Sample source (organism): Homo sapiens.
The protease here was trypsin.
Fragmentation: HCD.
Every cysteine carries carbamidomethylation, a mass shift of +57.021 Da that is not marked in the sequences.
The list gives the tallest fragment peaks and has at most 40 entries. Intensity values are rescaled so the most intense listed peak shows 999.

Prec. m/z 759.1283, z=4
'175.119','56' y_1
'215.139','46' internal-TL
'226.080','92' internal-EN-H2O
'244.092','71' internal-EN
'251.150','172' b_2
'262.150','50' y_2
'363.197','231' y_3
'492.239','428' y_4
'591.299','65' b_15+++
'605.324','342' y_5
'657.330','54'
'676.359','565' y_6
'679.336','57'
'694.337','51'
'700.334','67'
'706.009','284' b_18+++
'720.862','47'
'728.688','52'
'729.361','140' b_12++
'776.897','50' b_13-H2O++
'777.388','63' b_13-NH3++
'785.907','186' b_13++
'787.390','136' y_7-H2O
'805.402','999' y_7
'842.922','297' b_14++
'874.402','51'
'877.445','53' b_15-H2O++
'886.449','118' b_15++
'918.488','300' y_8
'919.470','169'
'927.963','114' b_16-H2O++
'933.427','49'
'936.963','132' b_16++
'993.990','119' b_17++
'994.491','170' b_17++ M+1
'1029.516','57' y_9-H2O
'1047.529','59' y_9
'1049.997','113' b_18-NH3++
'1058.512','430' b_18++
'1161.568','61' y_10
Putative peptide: LHNKENQHVQQTLNSTNEIEALETSR
Conf.: 99%
Other possibilities: nothing close
Formula: C125H205N41O47; Calculated monoisotopic mass: 3032.4912 Da; Share of listed intensity explained: 91%; Source protein: F-box only protein 5 (FBXO5, Q9UKT4); Neutral mass: 3032.484 Da